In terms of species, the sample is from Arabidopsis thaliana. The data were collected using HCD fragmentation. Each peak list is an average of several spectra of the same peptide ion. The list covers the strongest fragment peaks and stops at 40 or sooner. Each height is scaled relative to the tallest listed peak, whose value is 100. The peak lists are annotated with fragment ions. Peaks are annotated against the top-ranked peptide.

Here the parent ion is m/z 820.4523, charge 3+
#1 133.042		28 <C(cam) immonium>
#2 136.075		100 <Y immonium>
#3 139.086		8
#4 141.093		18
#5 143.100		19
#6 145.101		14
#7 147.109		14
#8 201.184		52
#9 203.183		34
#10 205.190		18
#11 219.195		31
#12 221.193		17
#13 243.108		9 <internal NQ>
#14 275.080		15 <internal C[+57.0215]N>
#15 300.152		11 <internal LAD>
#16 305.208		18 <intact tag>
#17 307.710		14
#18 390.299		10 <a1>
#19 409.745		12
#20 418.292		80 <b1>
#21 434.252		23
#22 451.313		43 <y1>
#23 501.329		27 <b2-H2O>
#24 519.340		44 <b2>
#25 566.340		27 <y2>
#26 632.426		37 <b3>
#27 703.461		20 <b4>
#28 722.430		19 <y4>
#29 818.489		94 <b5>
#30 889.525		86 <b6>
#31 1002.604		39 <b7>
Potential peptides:
1. [+304.2054]-LTLADALVYAC[+57.0215]NQGVDK[+304.2054], 99%
Molecular formula: C94[13C]14H179N27[15N]2O33S; Calculated monoisotopic mass: 2458.3351 Da; Intensity explained: 72%; Bond coverage: 10 of 16; Order not shown by the fragments: V8-Q13, G14-V15